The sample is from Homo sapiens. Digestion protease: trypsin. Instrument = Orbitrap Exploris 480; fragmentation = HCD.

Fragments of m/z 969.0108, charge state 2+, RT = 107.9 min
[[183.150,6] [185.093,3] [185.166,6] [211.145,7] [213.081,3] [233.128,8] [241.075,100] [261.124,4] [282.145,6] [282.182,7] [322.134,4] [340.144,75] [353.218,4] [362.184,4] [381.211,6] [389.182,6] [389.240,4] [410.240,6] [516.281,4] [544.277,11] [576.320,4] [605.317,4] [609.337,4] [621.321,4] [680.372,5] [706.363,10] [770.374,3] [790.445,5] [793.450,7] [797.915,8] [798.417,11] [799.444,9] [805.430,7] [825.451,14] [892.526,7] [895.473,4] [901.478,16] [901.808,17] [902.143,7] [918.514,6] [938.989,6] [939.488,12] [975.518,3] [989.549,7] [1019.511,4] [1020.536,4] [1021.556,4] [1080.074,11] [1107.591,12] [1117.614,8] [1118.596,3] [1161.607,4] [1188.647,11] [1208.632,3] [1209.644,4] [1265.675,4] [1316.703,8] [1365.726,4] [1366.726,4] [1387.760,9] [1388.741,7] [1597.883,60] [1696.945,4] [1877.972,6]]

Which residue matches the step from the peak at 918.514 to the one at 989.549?
The gap amounts to 71.035; the matching residue is alanine (A) at residue mass 71.037.

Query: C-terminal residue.
Lysine, written K.

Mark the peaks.
b2 241.075, b3 340.144, y15 1597.883, y11 1188.647, y6 706.363, y15²⁺ 799.444, y12 1316.703, y10 1117.614, int PL 211.145, int PLA 282.182, y7 805.430, y9 989.549, y8 918.514, int PL-CO 183.150, int PLAQ 410.240, y15-H2O²⁺ 790.445, b3-H2O 322.134, y5 605.317, b6 621.321, y3 389.240, y16 1696.945, int PLAQAQ 609.337, b10 1019.511, a2 213.081

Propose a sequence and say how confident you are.
CHVPLAQAQALVTSELEK (very high)

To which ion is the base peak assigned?
The ion b2 accounts for m/z 241.075: the first 2 residues (CH), charge 1+.

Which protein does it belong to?
Protein FAM136A (FAM136A, Q96C01), residues 57 to 74.

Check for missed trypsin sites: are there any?
None were missed.

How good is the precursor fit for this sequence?
Against the calculated m/z of 969.0117, the error is -0.9 ppm.